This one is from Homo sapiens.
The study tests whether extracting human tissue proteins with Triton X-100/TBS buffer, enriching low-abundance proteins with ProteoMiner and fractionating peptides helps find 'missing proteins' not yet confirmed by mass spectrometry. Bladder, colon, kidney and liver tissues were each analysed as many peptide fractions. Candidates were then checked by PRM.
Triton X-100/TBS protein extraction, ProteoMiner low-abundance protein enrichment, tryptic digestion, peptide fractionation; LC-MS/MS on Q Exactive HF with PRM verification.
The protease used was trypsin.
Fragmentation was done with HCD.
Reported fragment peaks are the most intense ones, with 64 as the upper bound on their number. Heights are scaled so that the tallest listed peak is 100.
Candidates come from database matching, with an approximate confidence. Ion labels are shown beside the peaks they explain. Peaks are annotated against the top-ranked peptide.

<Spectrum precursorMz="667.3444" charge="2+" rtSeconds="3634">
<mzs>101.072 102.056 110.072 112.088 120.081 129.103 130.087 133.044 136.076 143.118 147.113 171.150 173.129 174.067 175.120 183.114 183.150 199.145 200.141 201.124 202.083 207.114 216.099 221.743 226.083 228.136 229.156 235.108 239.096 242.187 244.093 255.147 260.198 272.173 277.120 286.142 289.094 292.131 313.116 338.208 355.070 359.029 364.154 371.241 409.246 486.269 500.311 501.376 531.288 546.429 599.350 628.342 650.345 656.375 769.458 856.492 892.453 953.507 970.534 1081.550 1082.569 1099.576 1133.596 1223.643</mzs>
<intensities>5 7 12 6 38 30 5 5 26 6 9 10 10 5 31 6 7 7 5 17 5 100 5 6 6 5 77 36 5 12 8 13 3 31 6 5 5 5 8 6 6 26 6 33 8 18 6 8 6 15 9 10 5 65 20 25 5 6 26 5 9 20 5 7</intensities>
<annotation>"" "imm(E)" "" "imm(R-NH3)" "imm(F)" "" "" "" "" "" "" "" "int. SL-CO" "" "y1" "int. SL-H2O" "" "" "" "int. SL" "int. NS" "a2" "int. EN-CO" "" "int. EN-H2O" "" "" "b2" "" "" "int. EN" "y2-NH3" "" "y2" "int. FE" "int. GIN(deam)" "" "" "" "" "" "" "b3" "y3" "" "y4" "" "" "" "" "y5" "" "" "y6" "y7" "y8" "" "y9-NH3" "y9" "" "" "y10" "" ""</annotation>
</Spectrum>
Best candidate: SFENSLGIN(deam)VPR
Est. probability: 0.99
Formula: C58H92N16O20
Mass error: +5.1 ppm
Bond coverage: 10 of 11
Protein match: UTP--glucose-1-phosphate uridylyltransferase (UGP2, Q16851)
Position in protein: 378-389
Order not fixed by the main ion series: S1-F2